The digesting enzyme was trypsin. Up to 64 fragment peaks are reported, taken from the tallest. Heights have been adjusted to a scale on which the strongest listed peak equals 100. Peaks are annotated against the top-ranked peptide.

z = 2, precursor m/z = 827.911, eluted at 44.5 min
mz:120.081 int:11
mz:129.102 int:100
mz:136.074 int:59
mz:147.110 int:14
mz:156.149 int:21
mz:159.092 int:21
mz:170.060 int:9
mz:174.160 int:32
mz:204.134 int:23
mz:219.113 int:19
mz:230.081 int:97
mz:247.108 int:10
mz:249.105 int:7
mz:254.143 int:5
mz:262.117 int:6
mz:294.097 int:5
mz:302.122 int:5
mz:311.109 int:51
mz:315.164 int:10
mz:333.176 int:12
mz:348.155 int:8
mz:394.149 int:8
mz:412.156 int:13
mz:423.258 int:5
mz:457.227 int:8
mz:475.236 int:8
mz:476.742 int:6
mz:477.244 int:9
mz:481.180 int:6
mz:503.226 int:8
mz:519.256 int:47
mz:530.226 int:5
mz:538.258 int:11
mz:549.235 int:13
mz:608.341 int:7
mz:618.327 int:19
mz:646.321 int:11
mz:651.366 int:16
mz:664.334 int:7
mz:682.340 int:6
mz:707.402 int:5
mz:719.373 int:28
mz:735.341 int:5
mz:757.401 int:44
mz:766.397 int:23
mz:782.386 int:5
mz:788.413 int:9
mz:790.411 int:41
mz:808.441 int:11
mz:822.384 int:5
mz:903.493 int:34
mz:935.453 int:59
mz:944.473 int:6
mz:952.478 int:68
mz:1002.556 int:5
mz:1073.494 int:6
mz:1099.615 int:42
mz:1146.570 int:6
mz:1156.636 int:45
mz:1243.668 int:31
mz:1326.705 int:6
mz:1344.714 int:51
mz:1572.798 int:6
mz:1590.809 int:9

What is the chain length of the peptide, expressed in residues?
It contains 15 residues.

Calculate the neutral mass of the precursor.
Taking the proton mass 1.00728 off the m/z and then multiplying by 2 gives 1653.807 Da.

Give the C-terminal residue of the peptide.
K (lysine).

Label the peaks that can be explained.
204.134: y2 +GK; 333.176: y3 +E; 519.256: y4 +W; 618.327: y5 +V; 719.373: y6 +T; 790.411: y7 +A; 903.493: y8 +L; 1002.556: y9 +V; 1099.615: y10 +P; 1156.636: y11 +G; 1243.668: y12 +S; 1344.714: y13 +T; 311.109: b2 +YM(ox); 412.156: b3 +T; 129.102: y1-H2O; 315.164: y3-H2O; 1326.705: y13-H2O; 247.108: b2-CH4SO; 348.155: b3-CH4SO; 481.180: b4-H2O; 136.074: imm(Y); 159.092: imm(W)

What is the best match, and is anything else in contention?
YM(ox)TSGPVLATVWEGK [99%]

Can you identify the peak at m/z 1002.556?
The peak at m/z 1002.556 comes from y9, that is, the last 9 residues (VLATVWEGK), charge 1+.

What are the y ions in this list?
y2, y3, y4, y5, y6, y7, y8, y9, y10, y11, y12 and y13.

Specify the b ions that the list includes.
b2 and b3.